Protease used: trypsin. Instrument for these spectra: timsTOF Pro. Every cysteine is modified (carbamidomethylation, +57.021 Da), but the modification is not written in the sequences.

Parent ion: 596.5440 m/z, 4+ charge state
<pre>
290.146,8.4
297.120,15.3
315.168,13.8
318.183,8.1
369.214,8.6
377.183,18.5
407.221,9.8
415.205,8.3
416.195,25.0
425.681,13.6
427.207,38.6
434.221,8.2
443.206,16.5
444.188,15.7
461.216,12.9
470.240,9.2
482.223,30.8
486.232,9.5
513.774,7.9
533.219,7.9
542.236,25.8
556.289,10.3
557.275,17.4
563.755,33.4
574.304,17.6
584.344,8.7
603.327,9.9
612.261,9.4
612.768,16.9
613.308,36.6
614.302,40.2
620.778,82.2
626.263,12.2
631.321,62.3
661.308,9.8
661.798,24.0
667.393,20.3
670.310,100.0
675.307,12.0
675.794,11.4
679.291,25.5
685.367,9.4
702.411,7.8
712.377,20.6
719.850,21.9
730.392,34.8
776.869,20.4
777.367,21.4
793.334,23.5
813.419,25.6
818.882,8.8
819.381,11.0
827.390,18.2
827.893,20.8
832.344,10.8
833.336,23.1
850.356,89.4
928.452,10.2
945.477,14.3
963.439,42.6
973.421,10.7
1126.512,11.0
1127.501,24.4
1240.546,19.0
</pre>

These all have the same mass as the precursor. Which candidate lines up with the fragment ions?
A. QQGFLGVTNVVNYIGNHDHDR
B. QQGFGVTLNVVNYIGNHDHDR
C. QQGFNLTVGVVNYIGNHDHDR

Candidate A. A count of matched b and y ions gives 22 for A, 18 for B and 17 for C.

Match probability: 0.99
Annotation:
m/z 670.310: y11^2
m/z 850.356: y7
m/z 620.778: y10^2
m/z 631.321: b6
m/z 963.439: y8
m/z 614.302: b6-NH3
m/z 427.207: y3
m/z 613.308: b6-H2O
m/z 730.392: b7
m/z 563.755: y9^2
m/z 482.223: y8^2
m/z 542.236: y4
m/z 813.419: b8-H2O
m/z 679.291: y5
m/z 661.798: y11-NH3^2
m/z 793.334: y6
m/z 833.336: y7-NH3
m/z 719.850: y12^2
m/z 777.367: y13^2 13C
m/z 827.893: y14^2 13C
m/z 712.377: b7-H2O
m/z 776.869: y13^2
m/z 1240.546: y10
m/z 377.183: int. VNY
m/z 827.390: y14^2
m/z 574.304: b5
m/z 557.275: b5-NH3
m/z 443.206: b4-H2O
m/z 444.188: b4-NH3
m/z 297.120: b3-NH3
m/z 945.477: b9
m/z 315.168: int. VTN
m/z 425.681: y7^2
m/z 461.216: b4
m/z 819.381: y14-NH3^2 13C
m/z 1126.512: y9
m/z 832.344: y7-H2O
m/z 556.289: b5-H2O
m/z 928.452: b9-NH3
m/z 603.327: a6
m/z 661.308: y11-H2O^2
m/z 612.261: y10-NH3^2
m/z 818.882: y14-NH3^2
m/z 290.146: y2
m/z 318.183: int. GFL